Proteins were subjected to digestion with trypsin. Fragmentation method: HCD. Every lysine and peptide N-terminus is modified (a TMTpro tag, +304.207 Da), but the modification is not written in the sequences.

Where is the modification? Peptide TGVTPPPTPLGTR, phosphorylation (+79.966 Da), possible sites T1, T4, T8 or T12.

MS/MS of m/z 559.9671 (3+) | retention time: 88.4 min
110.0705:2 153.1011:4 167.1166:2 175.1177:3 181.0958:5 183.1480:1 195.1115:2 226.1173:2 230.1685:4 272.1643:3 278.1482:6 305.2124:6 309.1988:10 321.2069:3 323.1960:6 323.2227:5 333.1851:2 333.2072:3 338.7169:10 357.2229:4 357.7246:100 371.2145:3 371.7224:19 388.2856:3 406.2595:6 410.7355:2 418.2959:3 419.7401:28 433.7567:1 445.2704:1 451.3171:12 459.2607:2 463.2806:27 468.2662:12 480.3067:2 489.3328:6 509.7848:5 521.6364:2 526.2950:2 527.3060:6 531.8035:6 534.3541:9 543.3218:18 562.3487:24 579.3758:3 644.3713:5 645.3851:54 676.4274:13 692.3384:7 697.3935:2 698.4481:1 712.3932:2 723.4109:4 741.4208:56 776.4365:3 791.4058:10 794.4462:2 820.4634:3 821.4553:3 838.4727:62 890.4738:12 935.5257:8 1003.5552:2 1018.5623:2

The residue carrying it is T4: TGVT[Phospho]PPPTPLGTR. The fragment evidence, b1 at 406.2595, b2 at 463.2806 and b3 at 562.3487, agrees with T4 but not with T1. Evidence: y8^2 at 419.7401, y7 at 741.4208 and y8 at 838.4727. Fits T4. Does not fit T8. Agreement with y8^2 at 419.7401, y7 at 741.4208 and y8 at 838.4727 is found for T4 but not for T12.

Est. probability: 99%
Explained peaks: 838.4727 y8 | 741.4208 y7 | 645.3851 b4-98 | 419.7401 y8^2 | 463.2806 b2 | 562.3487 b3 | 543.3218 y5 | 468.2662 y9^2 | 534.3541 a3 | 935.5257 y9 | 527.3060 precursor-98^3 | 305.2124 tag ion | 406.2595 b1 | 509.7848 y10-98^2 | 644.3713 y6 | 723.4109 y7-18 | 371.2145 y7^2 | 175.1177 y1 | 820.4634 y8-18 | 272.1643 y5^2 | 1018.5623 y10-98 | 195.1115 int. PP | 526.2950 y5-17 | 333.1851 y3 | 167.1166 int. PP-28 | 459.2607 y9-18^2 | 410.7355 y8-18^2 | 445.2704 b2-18